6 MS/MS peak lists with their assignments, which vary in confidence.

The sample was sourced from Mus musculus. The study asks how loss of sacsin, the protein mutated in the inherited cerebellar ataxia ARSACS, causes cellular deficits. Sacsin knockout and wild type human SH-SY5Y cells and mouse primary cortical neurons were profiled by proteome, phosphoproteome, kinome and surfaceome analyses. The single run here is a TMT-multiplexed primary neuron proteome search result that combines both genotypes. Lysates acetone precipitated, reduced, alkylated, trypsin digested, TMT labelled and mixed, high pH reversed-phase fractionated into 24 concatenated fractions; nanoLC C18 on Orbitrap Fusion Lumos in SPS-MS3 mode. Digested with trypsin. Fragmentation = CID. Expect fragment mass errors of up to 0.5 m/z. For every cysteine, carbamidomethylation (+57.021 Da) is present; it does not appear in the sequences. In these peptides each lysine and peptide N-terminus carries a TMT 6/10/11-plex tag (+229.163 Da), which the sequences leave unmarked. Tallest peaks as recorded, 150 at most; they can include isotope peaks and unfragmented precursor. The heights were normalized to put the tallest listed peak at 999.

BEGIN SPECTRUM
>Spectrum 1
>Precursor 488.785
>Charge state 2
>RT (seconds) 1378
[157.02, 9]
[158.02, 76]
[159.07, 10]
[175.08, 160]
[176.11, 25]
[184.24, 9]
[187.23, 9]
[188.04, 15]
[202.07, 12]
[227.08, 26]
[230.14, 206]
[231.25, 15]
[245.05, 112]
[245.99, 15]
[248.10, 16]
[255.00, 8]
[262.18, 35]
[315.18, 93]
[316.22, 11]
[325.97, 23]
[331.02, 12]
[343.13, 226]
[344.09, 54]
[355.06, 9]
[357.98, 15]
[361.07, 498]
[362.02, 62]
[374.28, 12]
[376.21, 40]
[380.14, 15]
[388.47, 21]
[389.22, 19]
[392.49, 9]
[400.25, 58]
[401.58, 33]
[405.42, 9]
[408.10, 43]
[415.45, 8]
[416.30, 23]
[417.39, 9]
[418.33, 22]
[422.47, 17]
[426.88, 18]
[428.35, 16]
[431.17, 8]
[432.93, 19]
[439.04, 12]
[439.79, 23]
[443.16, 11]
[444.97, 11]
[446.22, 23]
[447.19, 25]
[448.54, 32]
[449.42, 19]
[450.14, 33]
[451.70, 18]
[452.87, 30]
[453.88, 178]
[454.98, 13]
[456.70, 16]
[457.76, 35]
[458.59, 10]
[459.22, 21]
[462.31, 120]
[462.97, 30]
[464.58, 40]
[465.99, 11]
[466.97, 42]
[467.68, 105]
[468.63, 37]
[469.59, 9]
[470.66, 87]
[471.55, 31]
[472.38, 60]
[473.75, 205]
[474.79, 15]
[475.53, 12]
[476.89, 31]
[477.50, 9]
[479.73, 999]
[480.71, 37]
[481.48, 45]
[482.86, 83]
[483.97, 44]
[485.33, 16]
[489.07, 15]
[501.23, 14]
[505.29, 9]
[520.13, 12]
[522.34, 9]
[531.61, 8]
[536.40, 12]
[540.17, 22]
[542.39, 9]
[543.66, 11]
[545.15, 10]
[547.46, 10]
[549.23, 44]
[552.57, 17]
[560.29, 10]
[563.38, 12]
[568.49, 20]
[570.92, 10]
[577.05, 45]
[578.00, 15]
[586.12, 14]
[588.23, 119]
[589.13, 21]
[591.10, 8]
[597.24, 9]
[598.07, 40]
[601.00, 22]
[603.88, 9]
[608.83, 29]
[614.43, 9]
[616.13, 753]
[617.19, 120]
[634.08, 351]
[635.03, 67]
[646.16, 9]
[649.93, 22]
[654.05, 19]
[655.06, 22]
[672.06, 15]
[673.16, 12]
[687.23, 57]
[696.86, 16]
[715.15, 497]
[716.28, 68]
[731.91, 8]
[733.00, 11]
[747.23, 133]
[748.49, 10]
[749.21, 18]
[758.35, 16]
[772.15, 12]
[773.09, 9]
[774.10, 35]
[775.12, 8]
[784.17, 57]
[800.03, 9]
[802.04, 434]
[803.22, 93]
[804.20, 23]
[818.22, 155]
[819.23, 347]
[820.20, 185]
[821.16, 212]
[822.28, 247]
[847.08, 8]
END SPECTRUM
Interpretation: LGSEVSR 0.80
Peak assignments:
ion	m/z
y1	175.08
a1	315.18
b1	343.13
y3	361.07
y3 iso1	362.02
a3	459.22
prec-18^2	479.73
y5	577.05
y5 iso1	578.00
b4-18	598.07
b4	616.13
b4 iso1	617.19
y6	634.08
y6 iso1	635.03
b5	715.15
b5 iso1	716.28
b6-18	784.17
b6	802.04
b6 iso1	803.22

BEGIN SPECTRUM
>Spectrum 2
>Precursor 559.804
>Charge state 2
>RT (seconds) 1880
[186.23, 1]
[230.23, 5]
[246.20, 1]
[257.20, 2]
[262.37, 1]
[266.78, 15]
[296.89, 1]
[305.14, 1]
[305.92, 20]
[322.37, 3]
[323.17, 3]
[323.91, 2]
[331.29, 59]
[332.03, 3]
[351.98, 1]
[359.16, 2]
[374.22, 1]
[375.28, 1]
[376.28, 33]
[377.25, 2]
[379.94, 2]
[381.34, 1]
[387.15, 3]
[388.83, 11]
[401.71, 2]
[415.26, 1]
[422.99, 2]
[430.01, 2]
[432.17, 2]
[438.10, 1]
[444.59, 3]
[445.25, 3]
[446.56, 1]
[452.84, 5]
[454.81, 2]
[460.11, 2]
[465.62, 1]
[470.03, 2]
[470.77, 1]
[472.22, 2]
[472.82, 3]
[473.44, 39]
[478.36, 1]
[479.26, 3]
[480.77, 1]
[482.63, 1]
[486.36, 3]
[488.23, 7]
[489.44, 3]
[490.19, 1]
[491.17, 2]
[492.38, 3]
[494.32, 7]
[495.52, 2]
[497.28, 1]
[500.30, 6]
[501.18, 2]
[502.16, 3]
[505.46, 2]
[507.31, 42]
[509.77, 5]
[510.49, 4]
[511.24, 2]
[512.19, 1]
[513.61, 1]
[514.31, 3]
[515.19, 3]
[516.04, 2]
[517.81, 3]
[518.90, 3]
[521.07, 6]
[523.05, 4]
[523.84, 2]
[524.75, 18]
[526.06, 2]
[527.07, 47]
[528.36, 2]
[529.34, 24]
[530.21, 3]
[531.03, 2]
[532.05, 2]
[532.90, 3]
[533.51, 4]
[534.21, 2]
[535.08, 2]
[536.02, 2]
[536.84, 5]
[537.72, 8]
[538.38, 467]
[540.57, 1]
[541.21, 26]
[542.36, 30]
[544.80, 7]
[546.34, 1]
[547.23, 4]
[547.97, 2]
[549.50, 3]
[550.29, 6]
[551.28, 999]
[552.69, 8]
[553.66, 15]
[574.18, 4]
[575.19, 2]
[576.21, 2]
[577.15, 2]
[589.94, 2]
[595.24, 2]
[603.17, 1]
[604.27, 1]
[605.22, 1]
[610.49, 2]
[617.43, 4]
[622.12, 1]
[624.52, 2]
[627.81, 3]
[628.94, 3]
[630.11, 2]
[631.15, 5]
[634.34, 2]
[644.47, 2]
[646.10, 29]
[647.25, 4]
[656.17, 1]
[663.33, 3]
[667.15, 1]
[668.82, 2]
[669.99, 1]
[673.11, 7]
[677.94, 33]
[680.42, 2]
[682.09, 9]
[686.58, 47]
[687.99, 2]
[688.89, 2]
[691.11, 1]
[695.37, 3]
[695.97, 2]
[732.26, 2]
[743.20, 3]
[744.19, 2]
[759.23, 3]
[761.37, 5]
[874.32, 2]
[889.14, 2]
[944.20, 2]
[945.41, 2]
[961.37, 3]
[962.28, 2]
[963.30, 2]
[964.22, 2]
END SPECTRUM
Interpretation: unknown

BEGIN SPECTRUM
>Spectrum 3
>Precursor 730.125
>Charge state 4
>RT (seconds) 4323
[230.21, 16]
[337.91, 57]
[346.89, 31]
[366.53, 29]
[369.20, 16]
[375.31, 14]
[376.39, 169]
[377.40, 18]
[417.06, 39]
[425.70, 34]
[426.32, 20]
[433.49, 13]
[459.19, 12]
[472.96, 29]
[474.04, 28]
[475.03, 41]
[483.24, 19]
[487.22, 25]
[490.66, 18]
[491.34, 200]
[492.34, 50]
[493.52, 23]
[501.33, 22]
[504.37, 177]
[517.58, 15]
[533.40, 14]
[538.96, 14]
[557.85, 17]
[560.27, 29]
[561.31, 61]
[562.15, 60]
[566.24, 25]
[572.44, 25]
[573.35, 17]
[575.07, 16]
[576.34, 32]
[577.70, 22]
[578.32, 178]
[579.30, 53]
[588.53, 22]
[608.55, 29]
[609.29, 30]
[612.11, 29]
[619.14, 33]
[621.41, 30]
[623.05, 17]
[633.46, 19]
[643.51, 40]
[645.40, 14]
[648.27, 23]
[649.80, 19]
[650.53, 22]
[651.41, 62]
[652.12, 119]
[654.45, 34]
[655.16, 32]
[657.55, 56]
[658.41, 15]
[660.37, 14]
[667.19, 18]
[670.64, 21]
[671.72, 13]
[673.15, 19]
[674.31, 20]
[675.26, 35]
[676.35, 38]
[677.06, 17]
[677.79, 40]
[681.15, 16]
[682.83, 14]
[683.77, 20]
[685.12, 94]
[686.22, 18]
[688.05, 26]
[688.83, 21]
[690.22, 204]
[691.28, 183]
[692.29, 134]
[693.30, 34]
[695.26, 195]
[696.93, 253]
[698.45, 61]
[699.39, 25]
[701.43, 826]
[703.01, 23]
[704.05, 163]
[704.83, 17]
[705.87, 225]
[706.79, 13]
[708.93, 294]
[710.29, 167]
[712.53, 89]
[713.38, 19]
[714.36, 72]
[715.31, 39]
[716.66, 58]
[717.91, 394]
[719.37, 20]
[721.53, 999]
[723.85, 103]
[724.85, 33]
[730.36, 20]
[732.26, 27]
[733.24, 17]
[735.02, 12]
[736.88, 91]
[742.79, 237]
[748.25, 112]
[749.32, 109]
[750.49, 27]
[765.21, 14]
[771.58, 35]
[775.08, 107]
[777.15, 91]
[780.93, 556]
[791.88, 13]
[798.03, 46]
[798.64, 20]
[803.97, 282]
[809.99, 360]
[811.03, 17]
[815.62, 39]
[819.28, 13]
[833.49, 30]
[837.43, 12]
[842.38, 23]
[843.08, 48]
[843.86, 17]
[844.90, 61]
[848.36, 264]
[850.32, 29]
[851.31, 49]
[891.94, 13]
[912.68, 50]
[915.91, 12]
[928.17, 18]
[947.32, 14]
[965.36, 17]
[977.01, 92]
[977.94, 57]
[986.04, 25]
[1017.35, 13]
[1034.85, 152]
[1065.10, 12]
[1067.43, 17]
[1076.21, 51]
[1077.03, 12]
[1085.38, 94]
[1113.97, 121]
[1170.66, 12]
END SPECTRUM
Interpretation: RKLEEALST[+79.9663]EGAEDTGNSDK 0.50; alternatively RKLEEALS[+79.9663]TEGAEDTGNSDK 0.45
Too few site-determining ions to place the modification firmly.
Source protein: Protein phosphatase 1G (Ppm1g, Q61074)
Peak assignments (first sequence):
ion	m/z
y1	376.39
y1 iso1	377.40
y2	491.34
y2 iso1	492.34
y3	578.32
y3 iso1	579.30
y11^2	676.35
b14^3	690.22
prec-98^4	705.87
b16-98^3	710.29
y12-98^2 or b15-18^3	717.91
b15^3	723.85
b16^3	742.79
b17^3	780.93
b18^3	809.99
b10^2 or b19^3	848.36
y6	850.32
b13^2	977.01
b14^2	1034.85
b15^2	1085.38
b16^2	1113.97

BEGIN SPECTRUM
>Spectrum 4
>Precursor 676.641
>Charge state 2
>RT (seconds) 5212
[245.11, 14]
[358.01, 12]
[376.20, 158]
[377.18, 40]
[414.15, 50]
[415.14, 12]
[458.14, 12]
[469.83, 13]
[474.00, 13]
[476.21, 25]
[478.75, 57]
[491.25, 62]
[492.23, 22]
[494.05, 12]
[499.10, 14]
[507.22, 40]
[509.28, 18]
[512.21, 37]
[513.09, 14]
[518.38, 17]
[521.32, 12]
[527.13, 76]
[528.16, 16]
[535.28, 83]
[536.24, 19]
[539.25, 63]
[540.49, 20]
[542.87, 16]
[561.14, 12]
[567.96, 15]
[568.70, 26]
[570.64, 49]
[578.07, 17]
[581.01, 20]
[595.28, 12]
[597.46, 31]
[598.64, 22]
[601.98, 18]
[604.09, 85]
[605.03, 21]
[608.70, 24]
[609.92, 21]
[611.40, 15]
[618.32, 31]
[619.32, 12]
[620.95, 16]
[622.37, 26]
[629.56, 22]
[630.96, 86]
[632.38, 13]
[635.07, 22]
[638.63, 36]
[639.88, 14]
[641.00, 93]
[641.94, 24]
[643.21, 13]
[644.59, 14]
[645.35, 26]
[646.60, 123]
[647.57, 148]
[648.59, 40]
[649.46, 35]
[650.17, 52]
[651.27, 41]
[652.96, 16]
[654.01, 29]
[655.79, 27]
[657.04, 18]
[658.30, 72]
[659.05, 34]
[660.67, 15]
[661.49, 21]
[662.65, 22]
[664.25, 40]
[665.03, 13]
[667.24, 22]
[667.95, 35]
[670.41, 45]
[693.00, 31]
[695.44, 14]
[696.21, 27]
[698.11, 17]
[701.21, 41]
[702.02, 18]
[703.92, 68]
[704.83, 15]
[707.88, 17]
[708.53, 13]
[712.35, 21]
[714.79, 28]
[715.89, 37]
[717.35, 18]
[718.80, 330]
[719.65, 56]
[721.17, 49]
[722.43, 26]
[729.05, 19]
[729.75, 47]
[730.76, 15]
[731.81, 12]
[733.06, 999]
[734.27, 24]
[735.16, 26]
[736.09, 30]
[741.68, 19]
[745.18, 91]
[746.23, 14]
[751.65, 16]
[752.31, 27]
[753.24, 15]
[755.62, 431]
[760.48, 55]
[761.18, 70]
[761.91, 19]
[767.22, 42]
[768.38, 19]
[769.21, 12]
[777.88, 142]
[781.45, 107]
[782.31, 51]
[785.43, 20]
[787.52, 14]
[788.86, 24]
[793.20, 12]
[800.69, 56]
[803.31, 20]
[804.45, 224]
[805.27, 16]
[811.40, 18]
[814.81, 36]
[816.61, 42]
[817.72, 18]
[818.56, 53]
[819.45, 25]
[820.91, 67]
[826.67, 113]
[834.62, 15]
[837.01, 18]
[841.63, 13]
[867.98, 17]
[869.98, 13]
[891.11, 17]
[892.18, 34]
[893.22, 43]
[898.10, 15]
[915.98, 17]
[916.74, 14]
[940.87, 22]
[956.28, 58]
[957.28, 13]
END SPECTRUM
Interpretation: no reliable match

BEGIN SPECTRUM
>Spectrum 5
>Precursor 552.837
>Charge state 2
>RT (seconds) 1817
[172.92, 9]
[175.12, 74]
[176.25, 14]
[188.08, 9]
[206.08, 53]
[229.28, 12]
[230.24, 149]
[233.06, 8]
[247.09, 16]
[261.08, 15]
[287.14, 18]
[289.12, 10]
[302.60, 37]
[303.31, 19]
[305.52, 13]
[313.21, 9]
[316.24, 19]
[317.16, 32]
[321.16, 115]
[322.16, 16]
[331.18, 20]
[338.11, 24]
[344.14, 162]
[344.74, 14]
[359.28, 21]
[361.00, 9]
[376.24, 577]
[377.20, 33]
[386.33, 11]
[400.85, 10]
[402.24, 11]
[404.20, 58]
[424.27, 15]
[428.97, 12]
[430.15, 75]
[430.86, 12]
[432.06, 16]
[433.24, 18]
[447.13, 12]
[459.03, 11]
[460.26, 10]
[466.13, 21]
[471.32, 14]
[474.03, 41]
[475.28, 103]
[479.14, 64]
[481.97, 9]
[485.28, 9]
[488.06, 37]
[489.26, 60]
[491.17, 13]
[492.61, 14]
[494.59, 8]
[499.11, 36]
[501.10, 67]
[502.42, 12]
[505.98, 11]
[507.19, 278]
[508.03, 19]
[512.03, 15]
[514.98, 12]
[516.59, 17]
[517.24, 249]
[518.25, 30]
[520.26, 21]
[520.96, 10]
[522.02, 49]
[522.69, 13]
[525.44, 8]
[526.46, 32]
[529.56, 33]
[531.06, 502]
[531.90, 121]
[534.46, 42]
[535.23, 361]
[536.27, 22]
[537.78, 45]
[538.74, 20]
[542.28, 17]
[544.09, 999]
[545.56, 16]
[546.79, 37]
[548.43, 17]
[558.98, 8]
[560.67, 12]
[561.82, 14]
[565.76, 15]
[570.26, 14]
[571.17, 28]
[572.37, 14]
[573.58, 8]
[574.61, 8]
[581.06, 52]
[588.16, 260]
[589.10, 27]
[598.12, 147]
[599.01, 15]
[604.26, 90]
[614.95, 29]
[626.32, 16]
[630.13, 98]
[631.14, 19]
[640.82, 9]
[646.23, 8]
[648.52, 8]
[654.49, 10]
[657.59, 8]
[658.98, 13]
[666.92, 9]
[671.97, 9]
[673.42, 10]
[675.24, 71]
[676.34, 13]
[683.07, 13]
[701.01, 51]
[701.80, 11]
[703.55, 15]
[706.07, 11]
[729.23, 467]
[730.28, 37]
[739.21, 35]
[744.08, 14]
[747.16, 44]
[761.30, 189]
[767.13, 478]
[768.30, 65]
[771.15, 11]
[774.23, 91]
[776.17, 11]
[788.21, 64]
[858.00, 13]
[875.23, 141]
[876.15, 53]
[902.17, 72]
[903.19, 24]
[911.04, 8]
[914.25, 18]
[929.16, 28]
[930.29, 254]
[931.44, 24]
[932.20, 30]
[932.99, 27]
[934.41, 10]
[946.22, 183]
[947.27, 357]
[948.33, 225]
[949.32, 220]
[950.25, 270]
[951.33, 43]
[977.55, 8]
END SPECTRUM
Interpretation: SIASSVRR 0.55
Peak assignments:
ion	m/z
y1	175.12
b1	317.16
y2	331.18
y4-18	499.11
b3	501.10
y4	517.24
y4 iso1	518.25
prec-18^2	544.09
b4	588.16
b4 iso1	589.10
y5	604.26
b6	774.23
y7	788.21
b7	930.29
b7 iso1	931.44

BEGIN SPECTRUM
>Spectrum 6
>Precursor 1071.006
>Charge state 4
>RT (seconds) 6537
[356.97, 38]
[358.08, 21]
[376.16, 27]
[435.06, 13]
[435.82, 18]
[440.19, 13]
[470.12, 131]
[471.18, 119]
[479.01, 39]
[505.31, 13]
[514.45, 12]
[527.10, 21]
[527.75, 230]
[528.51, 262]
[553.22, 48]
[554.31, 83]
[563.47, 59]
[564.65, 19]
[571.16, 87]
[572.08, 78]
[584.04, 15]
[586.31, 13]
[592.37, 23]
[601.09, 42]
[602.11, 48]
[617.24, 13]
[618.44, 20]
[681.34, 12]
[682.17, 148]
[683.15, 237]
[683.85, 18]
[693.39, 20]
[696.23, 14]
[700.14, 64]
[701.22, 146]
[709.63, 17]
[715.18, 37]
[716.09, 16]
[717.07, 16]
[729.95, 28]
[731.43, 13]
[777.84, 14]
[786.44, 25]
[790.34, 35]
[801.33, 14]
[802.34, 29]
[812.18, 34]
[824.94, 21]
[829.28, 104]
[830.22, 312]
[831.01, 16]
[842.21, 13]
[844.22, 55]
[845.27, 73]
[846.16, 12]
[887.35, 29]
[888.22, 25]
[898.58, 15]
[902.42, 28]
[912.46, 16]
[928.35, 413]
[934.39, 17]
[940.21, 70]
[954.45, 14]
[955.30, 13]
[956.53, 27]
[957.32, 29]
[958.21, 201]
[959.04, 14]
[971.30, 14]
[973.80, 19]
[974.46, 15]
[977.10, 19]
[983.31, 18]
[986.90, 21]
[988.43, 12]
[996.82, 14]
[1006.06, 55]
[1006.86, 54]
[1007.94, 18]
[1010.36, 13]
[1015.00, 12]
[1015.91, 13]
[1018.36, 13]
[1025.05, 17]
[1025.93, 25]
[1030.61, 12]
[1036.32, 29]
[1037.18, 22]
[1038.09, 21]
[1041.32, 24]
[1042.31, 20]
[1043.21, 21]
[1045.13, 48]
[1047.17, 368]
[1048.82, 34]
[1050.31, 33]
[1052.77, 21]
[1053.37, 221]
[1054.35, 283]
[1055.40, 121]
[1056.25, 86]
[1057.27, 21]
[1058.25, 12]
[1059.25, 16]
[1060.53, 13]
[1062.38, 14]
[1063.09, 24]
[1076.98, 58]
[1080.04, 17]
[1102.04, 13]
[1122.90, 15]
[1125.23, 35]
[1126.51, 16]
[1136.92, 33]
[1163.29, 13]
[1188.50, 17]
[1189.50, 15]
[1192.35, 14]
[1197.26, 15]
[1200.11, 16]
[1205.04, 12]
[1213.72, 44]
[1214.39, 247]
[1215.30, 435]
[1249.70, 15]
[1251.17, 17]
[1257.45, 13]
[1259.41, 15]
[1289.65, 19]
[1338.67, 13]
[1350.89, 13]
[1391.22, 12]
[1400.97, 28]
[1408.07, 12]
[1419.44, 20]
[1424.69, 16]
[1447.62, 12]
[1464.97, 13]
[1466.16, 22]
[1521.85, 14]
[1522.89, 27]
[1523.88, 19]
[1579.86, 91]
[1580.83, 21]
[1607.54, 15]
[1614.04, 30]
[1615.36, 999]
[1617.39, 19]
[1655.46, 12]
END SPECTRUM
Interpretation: ELNSEVASETESTVDSEFSRPQFEDLAPS[+79.9663]PTSEK 0.85
Calculated mass: 4279.9939 Da
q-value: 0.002
Source protein: Dystrobrevin alpha (Dtna, Q9D2N4)
Peak assignments:
ion	m/z
y1	376.16
y7^2	527.75
y8^2	563.47
y9-98^2	571.16
y3	592.37
y4	693.39
y5	790.34
b5	802.34
y14^2	928.35
y7-98	956.53
y15^2	1006.06
y7	1054.35
y7 iso1	1055.40
b20^2	1214.39